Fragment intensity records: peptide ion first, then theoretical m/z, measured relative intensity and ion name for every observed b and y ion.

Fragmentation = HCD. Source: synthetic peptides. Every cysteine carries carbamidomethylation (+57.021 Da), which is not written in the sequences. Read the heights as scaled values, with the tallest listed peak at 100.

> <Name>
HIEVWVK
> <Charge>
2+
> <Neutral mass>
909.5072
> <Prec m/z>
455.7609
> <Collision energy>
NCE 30
#mass/charge	Abundance	Annotation
147.113	100	y_1
246.181	38	y_2
251.150	64	b_2
330.689	4	y_5++
333.174	11	b_5++
380.193	30	b_3
387.231	3	y_6++
432.261	22	y_3
479.261	99	b_4
531.329	36	y_4
660.372	45	y_5
665.341	86	b_5
764.409	28	b_6
773.456	51	y_6

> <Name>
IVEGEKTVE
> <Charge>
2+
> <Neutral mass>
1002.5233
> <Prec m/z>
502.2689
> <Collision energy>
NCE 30
#mass/charge	Abundance	Annotation
148.060	26	y_1
213.160	68	b_2
247.129	2	y_2
342.202	4	b_3
428.742	3	b_8++
445.727	7	y_8++
476.271	9	y_4
656.361	4	b_6
662.336	29	y_6
757.409	9	b_7
791.378	100	y_7
856.477	20	b_8
890.447	29	y_8

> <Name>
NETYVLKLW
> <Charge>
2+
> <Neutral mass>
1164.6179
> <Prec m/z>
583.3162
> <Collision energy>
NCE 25
#mass/charge	Abundance	Annotation
205.097	38	y_1
244.093	100	b_2
318.181	29	y_2
345.140	30	b_3
411.250	5	y_6++
446.276	43	y_3
461.773	5	y_7++
508.204	8	b_4
526.295	3	y_8++
559.360	45	y_4
607.272	18	b_5
658.429	52	y_5
720.356	11	b_6
821.492	72	y_6
848.451	5	b_7
922.540	94	y_7
961.535	30	b_8
1051.582	2	y_8

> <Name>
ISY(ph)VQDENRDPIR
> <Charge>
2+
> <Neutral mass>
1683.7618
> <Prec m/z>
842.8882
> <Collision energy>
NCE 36
#mass/charge	Abundance	Annotation
175.119	28	y_1
201.123	2	b_2
385.256	100	y_3
385.717	1	y_6++
444.153	10	b_3
450.238	10	y_7++
500.283	4	y_4
507.752	2	y_8++
543.221	4	b_4
571.781	8	y_9++
621.315	5	y_10++
770.427	1	y_6
786.346	6	y_12++
899.469	2	y_7
1014.496	2	y_8
1185.494	5	b_9
1300.521	37	b_10

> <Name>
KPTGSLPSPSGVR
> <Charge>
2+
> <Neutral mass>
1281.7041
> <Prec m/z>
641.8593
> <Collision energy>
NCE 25
#mass/charge	Abundance	Annotation
175.119	8	y_1
226.155	42	b_2
327.203	3	b_3
384.224	3	b_4
471.256	7	b_5
515.294	5	y_5
577.812	93	y_12++
584.340	52	b_6
602.326	2	y_6
699.378	100	y_7
768.425	4	b_8
812.462	12	y_8
899.495	9	y_9
956.516	20	y_10
1057.564	52	y_11
1108.600	5	b_12
1154.616	38	y_12

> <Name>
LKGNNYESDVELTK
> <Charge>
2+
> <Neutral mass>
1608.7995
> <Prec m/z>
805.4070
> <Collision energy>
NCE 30
#mass/charge	Abundance	Annotation
147.113	31	y_1
242.186	6	b_2
248.160	65	y_2
299.208	6	b_3
361.245	46	y_3
413.251	20	b_4
490.287	55	y_4
511.233	5	b_9++
527.294	14	b_5
589.356	42	y_5
625.288	4	b_11++
690.357	17	b_6
704.383	21	y_6
748.865	100	y_13++
791.415	61	y_7
819.400	18	b_7
920.457	67	y_8
1021.458	15	b_9
1083.520	56	y_9
1120.527	12	b_10
1197.563	31	y_10
1249.570	15	b_11
1362.654	8	b_12

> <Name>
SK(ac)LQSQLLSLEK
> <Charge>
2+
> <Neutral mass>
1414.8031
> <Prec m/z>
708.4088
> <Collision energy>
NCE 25
#mass/charge	Abundance	Annotation
147.113	7	y_1
258.145	100	b_2
276.155	10	y_2
371.229	48	b_3
389.239	9	y_3
476.271	37	y_4
499.287	13	b_4
570.835	2	b_10++
579.840	6	y_10++
586.320	5	b_5
589.356	13	y_5
664.893	7	y_11++
702.440	13	y_6
714.378	4	b_6
827.462	9	b_7
830.498	11	y_7
917.530	51	y_8
940.546	11	b_8
1027.578	7	b_9
1045.589	66	y_9
1140.662	4	b_10
1158.673	97	y_10
1269.705	3	b_11

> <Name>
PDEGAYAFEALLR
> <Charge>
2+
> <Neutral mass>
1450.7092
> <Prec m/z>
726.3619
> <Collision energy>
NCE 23
#mass/charge	Abundance	Annotation
175.119	17	y_1
213.087	63	b_2
288.203	14	y_2
342.130	66	b_3
399.151	24	b_4
401.287	12	y_3
470.188	84	b_5
472.324	25	y_4
601.367	28	y_5
620.322	8	y_11++
633.251	53	b_6
677.836	4	y_12++
704.289	40	b_7
748.435	81	y_6
819.472	98	y_7
851.357	10	b_8
980.400	9	b_9
982.536	100	y_8
1051.437	5	b_10
1053.573	20	y_9
1110.594	41	y_10
1164.521	6	b_11
1239.637	37	y_11
1277.605	5	b_12
1354.664	17	y_12